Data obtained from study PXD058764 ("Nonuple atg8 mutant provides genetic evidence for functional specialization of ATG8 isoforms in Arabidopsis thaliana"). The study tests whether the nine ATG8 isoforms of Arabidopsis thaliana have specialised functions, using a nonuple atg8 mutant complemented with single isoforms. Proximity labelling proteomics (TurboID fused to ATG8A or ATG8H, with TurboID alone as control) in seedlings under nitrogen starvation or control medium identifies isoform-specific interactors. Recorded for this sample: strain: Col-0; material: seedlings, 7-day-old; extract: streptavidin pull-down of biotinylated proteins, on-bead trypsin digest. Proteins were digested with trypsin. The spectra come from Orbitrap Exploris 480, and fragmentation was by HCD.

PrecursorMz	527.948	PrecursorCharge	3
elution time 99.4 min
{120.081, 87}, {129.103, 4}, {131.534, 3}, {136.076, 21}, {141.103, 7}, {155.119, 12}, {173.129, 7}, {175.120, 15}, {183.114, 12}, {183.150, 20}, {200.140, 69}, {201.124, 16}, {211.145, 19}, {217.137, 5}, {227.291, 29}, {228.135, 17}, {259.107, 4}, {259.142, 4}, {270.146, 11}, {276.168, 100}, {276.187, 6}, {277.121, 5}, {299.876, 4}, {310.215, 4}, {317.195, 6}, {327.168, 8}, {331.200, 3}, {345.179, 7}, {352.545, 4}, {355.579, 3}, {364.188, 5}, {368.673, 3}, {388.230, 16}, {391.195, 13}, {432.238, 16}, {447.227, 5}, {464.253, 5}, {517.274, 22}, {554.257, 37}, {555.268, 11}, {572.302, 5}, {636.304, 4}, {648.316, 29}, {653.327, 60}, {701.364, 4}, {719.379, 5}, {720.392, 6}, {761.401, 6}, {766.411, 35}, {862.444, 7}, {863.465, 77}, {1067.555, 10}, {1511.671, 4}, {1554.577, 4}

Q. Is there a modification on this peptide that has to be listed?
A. None to report.

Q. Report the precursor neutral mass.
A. M = (m/z − 1.00728) × 3 = 1580.822 Da.

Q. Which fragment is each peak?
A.
| m/z | ion |
|---|---|
| 175.12 | y(1) +R |
| 276.17 | y(2) +T |
| 391.20 | y(3) +D |
| 554.26 | y(4) +Y |
| 653.33 | y(5) +V |
| 327.17 | y(5)^2+ |
| 766.41 | y(6) +L |
| 863.47 | y(7) +P |
| 432.24 | y(7)^2+ |
| 1067.56 | y(9) +GF |
| 228.14 | b(2) +NI |
| 572.30 | b(6) |
| 719.38 | b(7) +F |
| 259.14 | y(2)-NH3 |
| 636.30 | y(5)-NH3 |
| 701.36 | b(7)-H2O |
| 200.14 | a(2) |
| 173.13 | internal-IS-CO |
| 183.11 | internal-IS-H2O |
| 183.15 | internal-PL-CO |
| 201.12 | internal-IS |
| 211.15 | internal-PL |
| 310.22 | internal-PLV |
| 345.18 | internal-SSLG |
| 120.08 | imm(F) |
| 136.08 | imm(Y) |

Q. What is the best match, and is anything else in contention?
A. NISSLGFPLVYDTR
Confidence: secure